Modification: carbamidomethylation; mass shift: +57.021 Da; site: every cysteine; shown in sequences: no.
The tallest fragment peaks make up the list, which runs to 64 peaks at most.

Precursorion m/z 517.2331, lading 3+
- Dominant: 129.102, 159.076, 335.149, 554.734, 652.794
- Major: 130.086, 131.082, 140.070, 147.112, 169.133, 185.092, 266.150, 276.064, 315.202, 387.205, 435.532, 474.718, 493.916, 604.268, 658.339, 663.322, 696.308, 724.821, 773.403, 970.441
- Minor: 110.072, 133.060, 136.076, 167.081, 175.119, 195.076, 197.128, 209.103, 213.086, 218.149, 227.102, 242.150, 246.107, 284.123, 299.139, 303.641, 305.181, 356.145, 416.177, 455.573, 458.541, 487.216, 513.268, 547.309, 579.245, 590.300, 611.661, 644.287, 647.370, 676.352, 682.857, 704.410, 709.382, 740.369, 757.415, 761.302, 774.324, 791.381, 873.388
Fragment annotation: y1 = 175.119, y2 = 335.149, y4^2 = 303.641, y8^2 = 474.718, y9^2 = 554.734, y10^2 = 604.268, y11^2 = 652.794, y11^3 = 435.532, y12^2 = 696.308, y13^2 = 724.821, b2 = 159.076, b3 = 246.107, y6-17 = 761.302, y11-17^2 = 644.287, a2 = 131.082
Top candidate: TGSPVCAVGDRDCR
How sure: 99%
Other contenders: -
PTMs: only the fixed ones; Chemical formula: C59H100N22O23S2; Calculated monoisotopic mass: 1548.6773 Da; Matched intensity: 41%; Bonds covered: 9 of 13; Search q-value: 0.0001; Measured neutral mass: 1548.677 Da

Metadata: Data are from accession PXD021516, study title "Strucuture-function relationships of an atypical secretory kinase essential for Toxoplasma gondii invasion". Origin (species): Toxoplasma gondii GT1. Protease: trypsin. Spectrometer: Q Exactive Plus.